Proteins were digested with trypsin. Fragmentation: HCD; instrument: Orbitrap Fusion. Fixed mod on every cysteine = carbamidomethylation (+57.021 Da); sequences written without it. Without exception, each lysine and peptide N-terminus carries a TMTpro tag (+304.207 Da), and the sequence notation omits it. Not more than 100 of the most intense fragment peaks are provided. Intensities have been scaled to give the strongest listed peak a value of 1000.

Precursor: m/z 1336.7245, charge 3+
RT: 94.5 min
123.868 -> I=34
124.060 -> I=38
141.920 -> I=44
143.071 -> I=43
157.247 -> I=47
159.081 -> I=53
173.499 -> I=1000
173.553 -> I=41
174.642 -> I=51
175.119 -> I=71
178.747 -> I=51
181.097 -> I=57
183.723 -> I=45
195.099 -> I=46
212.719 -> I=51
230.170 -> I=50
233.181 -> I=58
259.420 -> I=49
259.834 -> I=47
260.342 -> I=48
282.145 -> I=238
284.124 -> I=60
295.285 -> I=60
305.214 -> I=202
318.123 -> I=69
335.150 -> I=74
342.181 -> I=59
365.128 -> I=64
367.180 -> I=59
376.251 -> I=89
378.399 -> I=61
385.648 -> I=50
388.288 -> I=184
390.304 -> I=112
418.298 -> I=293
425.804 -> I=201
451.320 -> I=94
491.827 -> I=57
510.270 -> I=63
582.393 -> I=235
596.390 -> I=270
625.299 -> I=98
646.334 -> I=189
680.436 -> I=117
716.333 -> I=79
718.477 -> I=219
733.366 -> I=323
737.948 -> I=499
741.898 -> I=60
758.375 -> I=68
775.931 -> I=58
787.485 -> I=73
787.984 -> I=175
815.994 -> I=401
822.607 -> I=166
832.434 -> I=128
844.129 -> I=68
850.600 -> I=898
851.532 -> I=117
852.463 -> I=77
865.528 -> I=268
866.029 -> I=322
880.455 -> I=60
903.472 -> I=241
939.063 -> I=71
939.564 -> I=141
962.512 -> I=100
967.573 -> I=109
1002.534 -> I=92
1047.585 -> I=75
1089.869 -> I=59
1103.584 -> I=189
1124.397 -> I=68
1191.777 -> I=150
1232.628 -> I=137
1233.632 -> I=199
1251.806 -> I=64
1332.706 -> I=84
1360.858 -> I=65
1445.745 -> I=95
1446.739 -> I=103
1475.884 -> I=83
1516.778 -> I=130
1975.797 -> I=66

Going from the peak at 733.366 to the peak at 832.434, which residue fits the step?
Measured gap 99.068 versus residue mass 99.068: a match to valine (V).

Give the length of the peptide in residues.
Length: 32 residues.

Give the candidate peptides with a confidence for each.
LKPPFPADVGVFGCPTTVANVETVAVSPTICR
Conf.: 0.99
Also possible: nothing close

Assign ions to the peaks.
175.119 = y1, 335.150 = y2, 646.334 = y5, 733.366 = y6, 832.434 = y7, 903.472 = y8, 1002.534 = y9, 1103.584 = y10, 1232.628 = y11, 1445.745 = y13, 1516.778 = y14, 418.298 = b1, 850.600 = b2, 425.804 = b2^2, 1191.777 = b5, 596.390 = b5^2, 680.436 = b7^2, 737.948 = b8^2, 787.485 = b9^2, 815.994 = b10^2, 865.528 = b11^2, 939.063 = b12^2, 967.573 = b13^2, 1047.585 = b14^2, 318.123 = y2-17, 716.333 = y6-17, 390.304 = a1, 822.607 = a2, 284.124 = int PAD, 342.181 = int PPF, 365.128 = int FGC, 510.270 = int PPFPA, 625.299 = int PPFPAD, 305.214 = cleaved tag, 866.029 = b11^2 iso1, 939.564 = b12^2 iso1, 1233.632 = y11 iso1, 1446.739 = y13 iso1

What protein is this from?
NADH dehydrogenase [ubiquinone] flavoprotein 1, mitochondrial (Ndufv1, A0A8I6ALF5), residues 225 to 256.